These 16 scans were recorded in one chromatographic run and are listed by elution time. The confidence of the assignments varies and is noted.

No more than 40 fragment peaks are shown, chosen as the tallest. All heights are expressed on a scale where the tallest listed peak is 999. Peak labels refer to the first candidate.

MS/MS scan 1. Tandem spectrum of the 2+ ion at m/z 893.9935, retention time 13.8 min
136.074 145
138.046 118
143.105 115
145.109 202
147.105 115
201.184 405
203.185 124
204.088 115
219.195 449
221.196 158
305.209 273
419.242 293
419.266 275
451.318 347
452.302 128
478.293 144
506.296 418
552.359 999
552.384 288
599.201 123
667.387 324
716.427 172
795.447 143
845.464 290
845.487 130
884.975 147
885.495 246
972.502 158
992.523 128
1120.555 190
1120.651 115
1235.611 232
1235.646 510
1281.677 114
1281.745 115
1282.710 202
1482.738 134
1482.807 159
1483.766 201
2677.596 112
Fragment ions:
ion	m/z
intact tag	305.209
y1	451.318
a2	478.293
b2	506.296
y2	552.359
y3	667.387
b4	716.427
y4	795.447
b5	845.464
parent-H2O²⁺	884.975
parent-NH3²⁺	885.495
b6	992.523
b8	1235.611
y8	1281.677
Peptide: (+304.21)-NSPLEFQN(+0.98)TK(+304.21)
Match probability: 99%
Calculated mass: 1785.9722 Da
Precursor mass error: +0.1 ppm
Bond coverage: 7 of 9

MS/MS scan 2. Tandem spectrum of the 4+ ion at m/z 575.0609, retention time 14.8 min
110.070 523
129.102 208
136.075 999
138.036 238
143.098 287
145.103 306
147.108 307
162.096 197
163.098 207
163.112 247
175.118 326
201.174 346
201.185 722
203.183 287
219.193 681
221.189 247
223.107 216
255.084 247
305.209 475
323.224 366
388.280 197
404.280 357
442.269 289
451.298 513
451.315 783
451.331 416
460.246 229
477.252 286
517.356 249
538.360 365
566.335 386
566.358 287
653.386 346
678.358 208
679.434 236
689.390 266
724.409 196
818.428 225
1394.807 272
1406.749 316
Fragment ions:
ion	m/z
Imm-H	110.070
Imm-Y	136.075
b1	442.269
y1	451.315
y2	566.335
y3	679.434
Peptide: (+304.21)-HLGIYTDQEAN(+0.98)AIDK(+304.21)
Match probability: 25%
Alternatives: (+304.21)-HLGIYTDQ(+0.98)EANAIDK(+304.21) 5%; (+304.21)-HLGIYTDQEANAIDK(+304.21) at M+1 5%; other 65%
The extra dalton could be deamidation or an isotope peak.

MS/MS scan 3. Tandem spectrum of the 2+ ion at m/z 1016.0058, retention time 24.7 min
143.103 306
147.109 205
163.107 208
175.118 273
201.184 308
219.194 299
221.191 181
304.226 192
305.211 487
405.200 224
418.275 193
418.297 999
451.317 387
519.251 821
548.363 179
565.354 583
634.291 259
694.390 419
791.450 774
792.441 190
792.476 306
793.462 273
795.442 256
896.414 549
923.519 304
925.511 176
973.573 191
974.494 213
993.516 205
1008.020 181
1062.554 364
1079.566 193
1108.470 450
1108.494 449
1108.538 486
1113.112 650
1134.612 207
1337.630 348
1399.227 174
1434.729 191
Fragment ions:
ion	m/z
y1	175.118
intact tag	305.211
b1	418.297
y4	519.251
y5	634.291
b4	795.442
y7	896.414
b5	923.519
y9	1108.494
Peptide: (+304.21)-IFETQPDVYN(+0.98)NTER
Match probability: 98%
Calculated mass: 2029.9900 Da
Precursor mass error: +3.5 ppm
Bond coverage: 7 of 13

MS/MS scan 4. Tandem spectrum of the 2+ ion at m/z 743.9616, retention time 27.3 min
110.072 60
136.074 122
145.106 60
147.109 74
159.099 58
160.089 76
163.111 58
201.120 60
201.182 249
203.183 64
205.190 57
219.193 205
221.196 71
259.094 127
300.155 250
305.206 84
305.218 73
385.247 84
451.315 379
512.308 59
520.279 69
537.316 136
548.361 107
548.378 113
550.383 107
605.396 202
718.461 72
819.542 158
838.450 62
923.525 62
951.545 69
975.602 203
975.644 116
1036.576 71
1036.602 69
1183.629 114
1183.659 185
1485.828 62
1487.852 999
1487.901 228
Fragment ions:
ion	m/z
b3	300.155
y1	451.315
b5	512.308
y2	548.378
y3	605.396
y7	975.602
b11	1036.602
Peptide: LADLVGVTLGPK(+304.21)
Match probability: 70%
Alternatives: other 30%

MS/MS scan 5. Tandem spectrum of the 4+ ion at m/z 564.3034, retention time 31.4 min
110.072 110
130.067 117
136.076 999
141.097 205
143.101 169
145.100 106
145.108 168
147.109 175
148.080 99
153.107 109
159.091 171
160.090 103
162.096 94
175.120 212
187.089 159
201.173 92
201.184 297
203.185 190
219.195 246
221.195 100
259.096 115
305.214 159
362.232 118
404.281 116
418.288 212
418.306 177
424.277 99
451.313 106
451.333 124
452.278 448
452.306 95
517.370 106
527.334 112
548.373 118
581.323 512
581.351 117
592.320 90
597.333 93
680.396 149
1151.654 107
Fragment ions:
ion	m/z
Imm-Y	136.076
Imm-W	159.091
intact tag	305.214
y1	451.313
b1	452.278
y2	548.373
b2	581.323
b3	680.396
y7	1151.654
Peptide: (+304.21)-FEVYGSDFGWGRPK(+304.21) at M+1
Match probability: 75%
Alternatives: other 25%

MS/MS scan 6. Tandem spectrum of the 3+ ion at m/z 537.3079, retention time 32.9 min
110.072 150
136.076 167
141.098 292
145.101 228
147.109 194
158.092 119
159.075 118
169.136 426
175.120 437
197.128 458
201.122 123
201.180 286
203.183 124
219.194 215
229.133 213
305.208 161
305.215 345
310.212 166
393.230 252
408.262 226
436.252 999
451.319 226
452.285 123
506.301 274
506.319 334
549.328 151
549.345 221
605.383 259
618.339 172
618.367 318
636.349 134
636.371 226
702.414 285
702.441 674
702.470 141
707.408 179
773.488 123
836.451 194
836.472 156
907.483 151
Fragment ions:
ion	m/z
y1-NH3	158.092
SA internal	159.075
PV-CO internal	169.136
y1	175.120
PV internal	197.128
y2-NH3	229.133
intact tag	305.215
PVI internal	310.212
y3	393.230
a1	408.262
b1	436.252
y4	506.301
b2	549.345
y5	605.383
b3-H2O	618.367
b3	636.371
y6	702.441
b4	707.408
b5	836.451
b6	907.483
Peptide: (+304.21)-MISAEAPVIFAR at M+1
Match probability: 99%
Calculated mass: 1607.9012 Da
Bond coverage: 10 of 11

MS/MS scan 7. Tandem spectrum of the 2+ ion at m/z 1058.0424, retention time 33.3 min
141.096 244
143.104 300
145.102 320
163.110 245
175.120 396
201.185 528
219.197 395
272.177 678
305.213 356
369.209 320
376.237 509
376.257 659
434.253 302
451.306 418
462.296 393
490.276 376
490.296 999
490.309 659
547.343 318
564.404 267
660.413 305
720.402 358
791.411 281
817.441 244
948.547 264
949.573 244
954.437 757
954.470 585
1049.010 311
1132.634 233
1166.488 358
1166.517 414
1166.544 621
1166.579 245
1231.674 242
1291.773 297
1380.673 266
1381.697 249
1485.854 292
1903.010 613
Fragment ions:
ion	m/z
y1	175.120
intact tag	305.213
b1	376.257
a2	462.296
b2	490.296
b5-H2O	817.441
b6	948.547
y8	954.437
parent-NH3²⁺	1049.010
y10	1166.517
b9	1231.674
y12	1380.673
Peptide: (+304.21)-ANPFTLPDAYMASQQR at M+1
Match probability: 85%
Alternatives: other 15%
Calculated mass: 2113.0569 Da
Bond coverage: 7 of 15

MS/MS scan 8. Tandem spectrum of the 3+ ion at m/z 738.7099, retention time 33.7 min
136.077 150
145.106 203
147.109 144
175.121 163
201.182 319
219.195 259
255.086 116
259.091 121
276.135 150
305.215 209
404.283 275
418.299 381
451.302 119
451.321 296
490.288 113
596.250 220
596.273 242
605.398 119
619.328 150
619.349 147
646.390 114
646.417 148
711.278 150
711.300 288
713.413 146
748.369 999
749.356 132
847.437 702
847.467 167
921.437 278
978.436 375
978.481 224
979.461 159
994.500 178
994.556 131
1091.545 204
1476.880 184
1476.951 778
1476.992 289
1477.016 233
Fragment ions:
ion	m/z
Imm-Y	136.077
y1	175.121
b3	490.288
y4	596.273
b4	619.328
y5	711.300
b5	748.369
b6	847.437
y7	921.437
y8	978.436
b7	994.500
y9	1091.545
Peptide: (+304.21)-GGAEEVFQLGPLN(+0.98)EYER at M+1
Match probability: 90%
Calculated mass: 2212.0955 Da
Bond coverage: 11 of 16

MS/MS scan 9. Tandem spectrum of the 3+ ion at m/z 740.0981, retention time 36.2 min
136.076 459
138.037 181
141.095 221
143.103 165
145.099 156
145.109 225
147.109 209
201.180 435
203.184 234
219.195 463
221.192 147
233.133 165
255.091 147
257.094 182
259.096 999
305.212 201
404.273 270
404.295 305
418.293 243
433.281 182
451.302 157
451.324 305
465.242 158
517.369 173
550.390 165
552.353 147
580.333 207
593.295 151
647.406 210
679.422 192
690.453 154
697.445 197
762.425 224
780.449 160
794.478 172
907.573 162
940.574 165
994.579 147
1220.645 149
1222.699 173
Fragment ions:
ion	m/z
intact tag	305.212
b1	418.293
y1	451.324
y2	550.390
b4	647.406
y3	697.445
b5	794.478
b6	907.573
b7	994.579
Peptide: (+304.21)-ITAGFISPDNTVFVK(+304.21) at M+1
Match probability: 95%
Calculated mass: 2216.2666 Da
Bond coverage: 8 of 14

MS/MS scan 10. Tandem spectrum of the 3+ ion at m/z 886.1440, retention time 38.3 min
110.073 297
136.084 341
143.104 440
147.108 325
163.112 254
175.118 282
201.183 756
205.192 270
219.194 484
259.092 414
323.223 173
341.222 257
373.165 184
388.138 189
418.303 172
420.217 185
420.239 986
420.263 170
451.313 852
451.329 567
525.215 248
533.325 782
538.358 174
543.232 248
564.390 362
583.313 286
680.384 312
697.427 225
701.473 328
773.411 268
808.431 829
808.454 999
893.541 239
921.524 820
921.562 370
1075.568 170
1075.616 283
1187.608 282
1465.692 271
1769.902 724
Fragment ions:
ion	m/z
Imm-H	110.073
b1	420.239
y1	451.313
b2	533.325
b3	680.384
y3	701.473
b4	808.454
a5	893.541
b5	921.524
y6	1075.568
b7	1075.616
Peptide: (+304.21)-DIFQIPGMSSTVNMEHIK(+304.21) at M+1
Match probability: 98%
Calculated mass: 2654.4022 Da
Bond coverage: 9 of 17
Organism: Arachis hypogaea

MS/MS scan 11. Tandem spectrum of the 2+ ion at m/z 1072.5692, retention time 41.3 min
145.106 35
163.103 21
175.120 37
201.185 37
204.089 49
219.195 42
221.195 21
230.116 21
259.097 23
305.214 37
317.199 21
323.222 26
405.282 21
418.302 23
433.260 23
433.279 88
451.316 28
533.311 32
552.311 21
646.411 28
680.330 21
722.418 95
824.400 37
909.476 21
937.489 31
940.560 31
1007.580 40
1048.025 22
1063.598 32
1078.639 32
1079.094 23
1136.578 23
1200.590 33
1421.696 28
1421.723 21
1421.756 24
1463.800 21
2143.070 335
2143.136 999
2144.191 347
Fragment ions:
ion	m/z
y1	175.120
intact tag	305.214
a1	405.282
y3-H2O	433.260
b1	433.279
y4	552.311
b3	680.330
y6	722.418
b5	824.400
b6	937.489
b8	1136.578
b11	1421.696
y14	1463.800
parent	2143.136
Peptide: (+304.21)-QC(+57.02)SSGLQAVADVATYIR at M+1
Match probability: 90%
Calculated mass: 2142.1046 Da
Bond coverage: 8 of 16

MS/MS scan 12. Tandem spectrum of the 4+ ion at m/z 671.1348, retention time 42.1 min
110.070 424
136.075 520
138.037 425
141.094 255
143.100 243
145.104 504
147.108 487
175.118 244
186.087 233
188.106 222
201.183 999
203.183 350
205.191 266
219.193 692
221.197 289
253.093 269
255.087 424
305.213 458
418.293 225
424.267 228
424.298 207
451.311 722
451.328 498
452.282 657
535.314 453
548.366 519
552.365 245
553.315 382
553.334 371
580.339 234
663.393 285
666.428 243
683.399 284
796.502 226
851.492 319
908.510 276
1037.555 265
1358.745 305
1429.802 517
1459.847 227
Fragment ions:
ion	m/z
Imm-H	110.070
intact tag	305.213
y1	451.311
b1	452.282
b2-H2O	535.314
b2	553.334
y3	683.399
y4	796.502
b5	851.492
b6	908.510
b7	1037.555
y11	1459.847
Peptide: (+304.21)-FTLGQGELAAGLDHGIITMK(+304.21) at M+1
Match probability: 90%
Calculated mass: 2679.4879 Da
Bond coverage: 9 of 19

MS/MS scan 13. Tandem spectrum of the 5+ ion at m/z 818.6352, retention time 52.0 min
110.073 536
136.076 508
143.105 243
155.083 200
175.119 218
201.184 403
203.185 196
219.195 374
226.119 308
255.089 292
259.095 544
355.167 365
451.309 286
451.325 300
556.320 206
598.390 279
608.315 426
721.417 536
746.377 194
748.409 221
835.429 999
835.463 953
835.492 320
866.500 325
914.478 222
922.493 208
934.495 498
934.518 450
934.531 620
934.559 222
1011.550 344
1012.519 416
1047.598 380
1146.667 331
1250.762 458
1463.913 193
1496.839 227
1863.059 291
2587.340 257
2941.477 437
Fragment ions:
ion	m/z
Imm-H	110.073
Imm-Y	136.076
PGA internal	226.119
y1	451.325
y2	598.390
b3	608.315
b4	721.417
y9²⁺	748.409
b5	835.463
y4	866.500
b6	934.518
b7	1047.598
b8	1146.667
y19	2587.340
y23	2941.477
Peptide: (+304.21)-SSEINVLVPGAEPAGDWVEHSLPQQYIHMFK(+304.21) at M+2
Match probability: 90%
Calculated mass: 4086.1134 Da
Bond coverage: 11 of 30
Organism: Arachis hypogaea

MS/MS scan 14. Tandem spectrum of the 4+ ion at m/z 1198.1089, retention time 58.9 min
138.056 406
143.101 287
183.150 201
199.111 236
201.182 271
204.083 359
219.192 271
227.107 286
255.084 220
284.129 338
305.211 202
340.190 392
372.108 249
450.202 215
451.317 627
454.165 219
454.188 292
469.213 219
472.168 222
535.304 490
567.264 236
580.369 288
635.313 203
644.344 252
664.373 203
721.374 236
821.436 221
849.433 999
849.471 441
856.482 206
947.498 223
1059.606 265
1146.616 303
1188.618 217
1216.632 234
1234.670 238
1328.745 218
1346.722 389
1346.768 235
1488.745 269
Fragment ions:
ion	m/z
intact tag	305.211
y1	451.317
b2	535.304
y2	580.369
b3	721.374
b4	849.433
y4	856.482
b7	1146.616
b8-NH3	1216.632
b9	1346.722
Peptide: (+304.21)-TEWQPLSSIPELWAEINQQGPAYSTAVSTNDVDEFEK(+304.21) at M+1
Match probability: 45%
Alternatives: (+304.21)-TEWQPLSSIPELWAEIN(+0.98)QQGPAYSTAVSTNDVDEFEK(+304.21) 5%; (+304.21)-TEWQPLSSIPELWAEINQQGPAYSTAVSTN(+0.98)DVDEFEK(+304.21) 5%; other 45%
The extra dalton could be deamidation or an isotope peak.

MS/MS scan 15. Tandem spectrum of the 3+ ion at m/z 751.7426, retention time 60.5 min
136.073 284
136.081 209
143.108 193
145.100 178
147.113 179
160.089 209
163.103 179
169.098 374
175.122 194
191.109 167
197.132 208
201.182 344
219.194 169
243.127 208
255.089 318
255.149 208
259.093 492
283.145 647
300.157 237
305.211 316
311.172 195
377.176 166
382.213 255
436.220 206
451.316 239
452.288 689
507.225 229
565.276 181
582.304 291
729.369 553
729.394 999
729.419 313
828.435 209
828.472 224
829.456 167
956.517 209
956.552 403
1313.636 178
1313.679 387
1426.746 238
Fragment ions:
ion	m/z
Imm-Y	136.073
PAN internal	283.145
VAE internal	300.157
PANV internal	382.213
b1	452.288
b3	729.394
y7	729.419
b4	828.472
b5	956.517
b8	1313.679
b9	1426.746
Peptide: (+304.21)-FYNVQIEDLPANVAELL at M+1
Match probability: 80%
Alternatives: (+304.21)-FYNVQIEDLPAN(+0.98)VAELL 5%
The extra dalton could be deamidation or an isotope peak.
Organism: Arachis hypogaea

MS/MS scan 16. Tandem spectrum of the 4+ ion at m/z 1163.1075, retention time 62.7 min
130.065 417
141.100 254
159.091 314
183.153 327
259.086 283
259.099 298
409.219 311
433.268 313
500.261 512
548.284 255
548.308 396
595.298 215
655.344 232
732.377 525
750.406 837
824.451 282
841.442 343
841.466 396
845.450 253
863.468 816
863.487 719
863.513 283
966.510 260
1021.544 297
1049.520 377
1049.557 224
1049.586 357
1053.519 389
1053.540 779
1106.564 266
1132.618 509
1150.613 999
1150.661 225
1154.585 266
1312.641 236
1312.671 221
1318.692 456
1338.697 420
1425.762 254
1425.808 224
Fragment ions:
ion	m/z
Imm-W	159.091
y11³⁺	409.219
b1	433.268
y4	500.261
b2	548.308
b4-H2O	732.377
b4	750.406
y7	841.442
b5	863.487
b6	1049.557
y9	1053.540
b7-H2O	1132.618
b7	1150.613
y10	1154.585
y12	1312.641
b9	1318.692
y25²⁺	1338.697
y13	1425.762
Peptide: (+304.21)-QDTTLWTPAPLSEVEPAAESLFHIAVDISATPDLVESHTR at M+1
Match probability: 90%
Calculated mass: 4647.3651 Da
Bond coverage: 15 of 39

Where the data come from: Source organism: Arachis hypogaea. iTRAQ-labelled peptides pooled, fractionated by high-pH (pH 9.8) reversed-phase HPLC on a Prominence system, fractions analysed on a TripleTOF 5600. Sample details: run type: fraction series; material: shell; extract: high-pH reversed-phase peptide fraction; itraq channels: mixed treatment conditions. The proteins were cleaved with trypsin. The mass spectrometer was TripleTOF 5600.